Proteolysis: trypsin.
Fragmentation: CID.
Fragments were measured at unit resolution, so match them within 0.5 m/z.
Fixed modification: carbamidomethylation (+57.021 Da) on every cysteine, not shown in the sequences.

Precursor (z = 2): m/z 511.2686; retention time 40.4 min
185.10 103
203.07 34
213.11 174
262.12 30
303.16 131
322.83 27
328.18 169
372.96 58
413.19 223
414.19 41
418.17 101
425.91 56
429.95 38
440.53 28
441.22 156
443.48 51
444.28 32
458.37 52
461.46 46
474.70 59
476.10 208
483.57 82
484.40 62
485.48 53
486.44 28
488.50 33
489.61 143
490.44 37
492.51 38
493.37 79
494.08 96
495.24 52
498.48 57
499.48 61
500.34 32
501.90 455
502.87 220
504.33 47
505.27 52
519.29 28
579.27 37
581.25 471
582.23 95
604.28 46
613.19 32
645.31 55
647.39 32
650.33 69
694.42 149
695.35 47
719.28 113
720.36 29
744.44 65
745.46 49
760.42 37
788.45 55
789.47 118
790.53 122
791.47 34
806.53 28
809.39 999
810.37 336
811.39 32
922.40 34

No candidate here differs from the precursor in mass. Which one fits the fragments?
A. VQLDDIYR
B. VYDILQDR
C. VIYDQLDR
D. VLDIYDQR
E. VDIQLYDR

Answer: D
The number of matched b and y ions is 2 for A, 5 for B, 4 for C, 12 for D and 4 for E.

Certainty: 0.99
Peak labels: y2 (303.16) | y3 (418.17) | y4 (581.25) | y5 (694.42) | y6 (809.39) | y7 (922.40) | b2 (213.11) | b3 (328.18) | b4 (441.22) | b5 (604.28) | b6 (719.28) | a2 (185.10) | precursor-H2O++ (501.90) | y4 M+1 (582.23) | y5 M+1 (695.35) | b6 M+1 (720.36) | y6 M+1 (810.37)